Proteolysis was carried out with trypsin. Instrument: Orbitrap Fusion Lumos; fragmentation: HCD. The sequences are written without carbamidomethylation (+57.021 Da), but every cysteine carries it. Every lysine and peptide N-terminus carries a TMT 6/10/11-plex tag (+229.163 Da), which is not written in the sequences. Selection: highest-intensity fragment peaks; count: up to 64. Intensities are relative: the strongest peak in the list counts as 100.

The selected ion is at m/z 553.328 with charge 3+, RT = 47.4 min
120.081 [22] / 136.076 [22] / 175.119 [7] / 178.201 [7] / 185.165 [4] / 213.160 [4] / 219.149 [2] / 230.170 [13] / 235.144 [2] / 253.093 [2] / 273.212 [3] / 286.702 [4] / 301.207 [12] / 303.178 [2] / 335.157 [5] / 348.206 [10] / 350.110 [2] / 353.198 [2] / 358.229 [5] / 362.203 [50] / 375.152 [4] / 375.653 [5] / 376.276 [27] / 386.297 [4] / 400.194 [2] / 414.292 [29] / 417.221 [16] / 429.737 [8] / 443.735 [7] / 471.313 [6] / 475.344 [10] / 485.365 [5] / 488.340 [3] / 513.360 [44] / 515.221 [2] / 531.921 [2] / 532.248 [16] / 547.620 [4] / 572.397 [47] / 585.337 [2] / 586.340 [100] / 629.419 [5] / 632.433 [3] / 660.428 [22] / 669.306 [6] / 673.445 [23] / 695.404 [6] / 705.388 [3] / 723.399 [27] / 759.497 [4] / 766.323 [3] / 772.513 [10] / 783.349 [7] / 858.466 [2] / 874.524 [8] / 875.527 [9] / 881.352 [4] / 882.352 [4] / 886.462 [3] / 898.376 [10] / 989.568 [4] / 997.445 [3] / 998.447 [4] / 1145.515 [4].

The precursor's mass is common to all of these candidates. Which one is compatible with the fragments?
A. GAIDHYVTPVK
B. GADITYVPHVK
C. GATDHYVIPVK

The peptide is GAIDHYVTPVK (A). Match counts for b and y ions: 13 for A, 4 for B and 5 for C.

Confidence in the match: 0.98
Annotated peaks: 376.276: y1; 475.344: y2; 572.397: y3; 286.702: y3^2+; 673.445: y4; 772.513: y5; 358.229: b2; 471.313: b3; 586.340: b4; 723.399: b5; 362.203: b5^2+; 886.462: b6; 443.735: b6^2+; 705.388: b5-18; 353.198: b5-18^2+; 695.404: a5; 858.466: a6; 253.093: int DH; 136.076: immonium Y; 230.170: intact tag
Another precursor seems to contribute: ALVFVDNHDNQR, charge 3, m/z 552.96; its peaks: 175.119: y1; 303.178: y2; 414.292: b2; 417.221: y3; 513.360: b3; 532.248: y4; 660.428: b4; 669.306: y5; 759.497: b5; 783.349: y6; 874.524: b6; 898.376: y7; 997.445: y8